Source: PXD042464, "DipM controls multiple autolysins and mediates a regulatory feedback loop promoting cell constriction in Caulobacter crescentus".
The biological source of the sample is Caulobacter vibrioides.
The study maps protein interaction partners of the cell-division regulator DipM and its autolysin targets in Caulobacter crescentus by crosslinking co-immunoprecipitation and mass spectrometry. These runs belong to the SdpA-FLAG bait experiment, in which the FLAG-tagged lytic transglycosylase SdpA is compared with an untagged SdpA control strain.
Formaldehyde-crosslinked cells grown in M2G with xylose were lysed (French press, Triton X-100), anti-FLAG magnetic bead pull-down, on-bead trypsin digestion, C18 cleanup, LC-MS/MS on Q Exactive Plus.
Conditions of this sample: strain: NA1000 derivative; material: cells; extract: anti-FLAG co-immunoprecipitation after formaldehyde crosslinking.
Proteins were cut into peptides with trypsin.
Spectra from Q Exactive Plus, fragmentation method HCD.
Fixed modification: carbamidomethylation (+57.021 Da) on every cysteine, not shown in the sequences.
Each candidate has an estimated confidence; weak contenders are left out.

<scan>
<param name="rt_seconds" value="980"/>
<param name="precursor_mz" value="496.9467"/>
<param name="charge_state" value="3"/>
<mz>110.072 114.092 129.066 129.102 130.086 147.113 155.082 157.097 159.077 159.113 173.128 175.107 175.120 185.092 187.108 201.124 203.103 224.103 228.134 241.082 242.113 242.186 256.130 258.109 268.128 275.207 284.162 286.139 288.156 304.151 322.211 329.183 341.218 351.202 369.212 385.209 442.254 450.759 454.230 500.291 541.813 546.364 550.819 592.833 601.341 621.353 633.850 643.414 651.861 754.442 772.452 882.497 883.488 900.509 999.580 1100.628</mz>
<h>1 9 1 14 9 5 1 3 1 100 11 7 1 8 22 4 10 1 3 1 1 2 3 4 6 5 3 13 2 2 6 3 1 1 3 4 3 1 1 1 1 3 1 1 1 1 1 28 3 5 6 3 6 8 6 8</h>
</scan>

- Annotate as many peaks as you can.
  147.11,y1
275.21,y2
546.36,y5
643.41,y6
322.21,y6(2+)
772.45,y7
900.51,y8
450.76,y8(2+)
999.58,y9
500.29,y9(2+)
1100.63,y10
550.82,y10(2+)
601.34,y11(2+)
651.86,y12(2+)
187.11,b2
288.16,b3
129.10,y1-18
130.09,y1-17
754.44,y7-18
882.50,y8-18
883.49,y8-17
541.81,y10-18(2+)
592.83,y11-17(2+)
159.11,a2
155.08,int(PG)
159.08,int(GT)
173.13,int(VT-28)
175.11,int(TT-28)
185.09,int(TT-18)
201.12,int(VT)
203.10,int(TT)
228.13,int(VQ)
242.19,int(IK)
256.13,int(PGT)
258.11,int(QE)
286.14,int(TTT-18)
304.15,int(TTT)
329.18,int(TVQ)
369.21,int(PGTI)
454.23,int(VQEP)

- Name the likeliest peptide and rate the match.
  SVTTTVQEPGTIKK
ID confidence: confident
Alternatives: none

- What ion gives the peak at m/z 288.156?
  m/z 288.156 is assigned as b3, that is, the first 3 residues (SVT), charge 1+.